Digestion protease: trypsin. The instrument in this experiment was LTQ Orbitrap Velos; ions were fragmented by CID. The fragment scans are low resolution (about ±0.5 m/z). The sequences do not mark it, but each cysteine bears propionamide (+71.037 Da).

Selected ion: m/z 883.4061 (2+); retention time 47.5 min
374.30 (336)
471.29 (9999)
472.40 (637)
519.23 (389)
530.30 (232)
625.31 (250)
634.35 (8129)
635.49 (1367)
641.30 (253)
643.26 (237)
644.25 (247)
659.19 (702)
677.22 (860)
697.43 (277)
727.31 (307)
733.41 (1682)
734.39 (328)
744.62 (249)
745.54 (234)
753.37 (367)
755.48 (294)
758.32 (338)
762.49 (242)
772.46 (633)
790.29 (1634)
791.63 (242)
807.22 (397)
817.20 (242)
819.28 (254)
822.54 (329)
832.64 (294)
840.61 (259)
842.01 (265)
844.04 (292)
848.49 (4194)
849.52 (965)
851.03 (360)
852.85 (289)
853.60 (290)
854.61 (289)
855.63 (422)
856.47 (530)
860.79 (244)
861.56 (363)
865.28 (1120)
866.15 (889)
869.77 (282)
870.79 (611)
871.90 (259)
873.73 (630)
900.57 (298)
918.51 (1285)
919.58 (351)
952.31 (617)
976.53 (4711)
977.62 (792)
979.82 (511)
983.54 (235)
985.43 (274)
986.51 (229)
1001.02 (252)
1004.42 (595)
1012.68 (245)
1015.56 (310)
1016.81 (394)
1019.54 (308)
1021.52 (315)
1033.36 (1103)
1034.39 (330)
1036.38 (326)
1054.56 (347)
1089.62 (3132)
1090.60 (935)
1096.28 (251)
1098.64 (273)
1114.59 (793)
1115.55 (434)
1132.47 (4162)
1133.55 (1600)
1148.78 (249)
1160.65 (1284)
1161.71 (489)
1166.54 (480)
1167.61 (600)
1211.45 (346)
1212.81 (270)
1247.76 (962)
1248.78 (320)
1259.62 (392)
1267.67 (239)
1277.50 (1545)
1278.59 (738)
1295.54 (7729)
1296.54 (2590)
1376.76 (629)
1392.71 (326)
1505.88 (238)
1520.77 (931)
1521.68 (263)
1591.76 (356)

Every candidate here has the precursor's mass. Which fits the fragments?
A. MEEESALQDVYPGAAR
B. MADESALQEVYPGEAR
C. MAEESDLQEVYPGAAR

Option: A; peptide: MEEESALQDVYPGAAR. The number of matched b and y ions is 22 for A, 4 for B and 10 for C.

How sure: 0.99
Matched peaks:
y4 374.30
y5 471.29
y5+i 472.40
b4 519.23
y6 634.35
y6+i 635.49
b6-H2O 659.19
b6 677.22
y7 733.41
y7+i 734.39
b7 790.29
y8 848.49
y8+i 849.52
b8 918.51
b8+i 919.58
y9 976.53
y9+i 977.62
b9 1033.36
b9+i 1034.39
y10 1089.62
y10+i 1090.60
b10-H2O 1114.59
b10 1132.47
b10+i 1133.55
y11 1160.65
y11+i 1161.71
y12 1247.76
y12+i 1248.78
b11-H2O 1277.50
b11 1295.54
b11+i 1296.54
y13 1376.76
b12 1392.71
b14 1520.77
b14+i 1521.68
b15 1591.76